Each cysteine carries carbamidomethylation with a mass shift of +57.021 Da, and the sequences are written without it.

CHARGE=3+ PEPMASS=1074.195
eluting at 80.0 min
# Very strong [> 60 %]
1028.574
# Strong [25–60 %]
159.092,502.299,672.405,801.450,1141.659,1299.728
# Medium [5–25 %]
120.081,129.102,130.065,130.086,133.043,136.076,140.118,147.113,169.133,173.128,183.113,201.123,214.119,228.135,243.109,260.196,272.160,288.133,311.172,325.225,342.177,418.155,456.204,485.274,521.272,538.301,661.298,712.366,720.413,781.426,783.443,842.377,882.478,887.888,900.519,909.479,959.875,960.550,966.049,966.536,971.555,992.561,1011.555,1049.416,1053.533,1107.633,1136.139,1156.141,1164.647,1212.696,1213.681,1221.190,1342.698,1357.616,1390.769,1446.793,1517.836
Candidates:
- GAVNPVKDQGSCGSCWAFSAIGAVEGINQIK	90%
Cleavages seen: 20 of 30 | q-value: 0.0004 | Observed mass: 3219.563 Da | Stretches of unproven order: G1-V3, P5-V6, K7-D8, G10-S11, C12-S14, C15-W16, G26-I27, N28-Q29
Fragment matches:
147.113 → y1
260.196 → y2
502.299 → y4
672.405 → y6
801.450 → y7
900.519 → y8
971.555 → y9
1028.574 → y10
1141.659 → y11
1212.696 → y12
1299.728 → y13
1446.793 → y14
1517.836 → y15
228.135 → b3
342.177 → b4
538.301 → b6
781.426 → b8
909.479 → b9
1053.533 → b11
1357.616 → b14
887.888 → b17^2+
129.102 → y1-18
130.086 → y1-17
485.274 → y4-17
783.443 → y7-18
1011.555 → y10-17
521.272 → b6-17
214.119 → internal-VN
243.109 → internal-NQ
272.160 → internal-SAI
311.172 → internal-VNP
325.225 → internal-PVK
418.155 → internal-CWA
120.081 → imm F
133.043 → imm C(cam)
159.092 → imm W

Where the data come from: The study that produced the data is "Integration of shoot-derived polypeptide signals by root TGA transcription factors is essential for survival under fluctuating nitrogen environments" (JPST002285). This one is from Arabidopsis thaliana. The study asks how root TGA1 and TGA4 transcription factors integrate shoot-derived nitrogen deficiency signals (CEPD1, CEPD2, CEPDL2) and sufficiency signals (GrxS1-S8) to regulate high-affinity nitrate uptake in Arabidopsis. Peptides were produced with trypsin as the protease. The peptide ions were fragmented by HCD; the mass spectrometer was Orbitrap Exploris 480.